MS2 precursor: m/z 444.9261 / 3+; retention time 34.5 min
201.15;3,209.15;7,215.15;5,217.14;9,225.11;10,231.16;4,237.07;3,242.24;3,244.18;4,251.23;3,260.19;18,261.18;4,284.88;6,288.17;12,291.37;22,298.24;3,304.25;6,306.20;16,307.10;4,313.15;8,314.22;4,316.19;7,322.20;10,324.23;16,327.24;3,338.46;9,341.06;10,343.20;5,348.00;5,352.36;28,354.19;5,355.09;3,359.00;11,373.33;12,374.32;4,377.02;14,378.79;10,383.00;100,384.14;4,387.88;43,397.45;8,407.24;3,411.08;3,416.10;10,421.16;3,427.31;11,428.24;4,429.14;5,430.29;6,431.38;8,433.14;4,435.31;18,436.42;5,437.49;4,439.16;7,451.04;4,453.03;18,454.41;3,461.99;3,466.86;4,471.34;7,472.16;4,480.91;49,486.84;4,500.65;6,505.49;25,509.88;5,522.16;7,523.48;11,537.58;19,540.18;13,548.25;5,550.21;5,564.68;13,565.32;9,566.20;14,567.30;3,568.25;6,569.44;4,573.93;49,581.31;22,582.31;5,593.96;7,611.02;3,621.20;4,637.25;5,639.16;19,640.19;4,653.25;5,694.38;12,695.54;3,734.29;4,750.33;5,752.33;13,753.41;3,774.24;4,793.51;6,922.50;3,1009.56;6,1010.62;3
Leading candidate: SVHSEVLHALLK, 0.99
Mods: none
Elemental formula: C60H101N17O17
Intensity explained: 50%
Bond coverage: 9 of 11
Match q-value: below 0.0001
Protein: Probable D-serine dehydratase (dsdA, P54555)
Position in protein: 2-13
Precursor neutral mass: 1331.756 Da
Stretches of unproven order: H8-A9, L11-K12
What each peak is:
260.19: y(2)+
373.33: y(3)+
581.31: y(5)+
694.38: y(6)+
793.51: y(7)+
922.50: y(8)+
1009.56: y(9)+
505.49: y(9)++
573.93: y(10)++
383.00: y(10)+++
416.10: y(11)+++
324.23: b(3)+
411.08: b(4)+
540.18: b(5)+
639.16: b(6)+
752.33: b(7)+
480.91: b(9)++
537.58: b(10)++
427.31: y(4)-NH3+
306.20: b(3)-H2O+
522.16: b(5)-H2O+
291.37: y(5)++ or b(8)-H2O+++
377.02: b(7)++ or y(10)-H2O+++
374.32: y(3)+ isotope
428.24: y(4)-NH3+ isotope
582.31: y(5)+ isotope
640.19: b(6)+ isotope
695.54: y(6)+ isotope
753.41: b(7)+ isotope
1010.62: y(9)+ isotope

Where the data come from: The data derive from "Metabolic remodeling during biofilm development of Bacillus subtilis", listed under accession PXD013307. Source organism: Bacillus subtilis subsp. subtilis NCIB 3610 = ATCC 6051 = DSM 10. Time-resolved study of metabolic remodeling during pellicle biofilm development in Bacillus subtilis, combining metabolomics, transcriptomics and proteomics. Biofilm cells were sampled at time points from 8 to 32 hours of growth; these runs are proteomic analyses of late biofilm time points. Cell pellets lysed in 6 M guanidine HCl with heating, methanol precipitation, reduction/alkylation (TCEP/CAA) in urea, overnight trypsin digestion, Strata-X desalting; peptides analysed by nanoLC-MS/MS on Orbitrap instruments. Recorded for this sample: strain: NCIB 3610; material: pellicle biofilm cells; time: 32 h. The digestion used trypsin. For these spectra the fragmentation method was HCD. The fragment scans are low resolution (about ±0.5 m/z).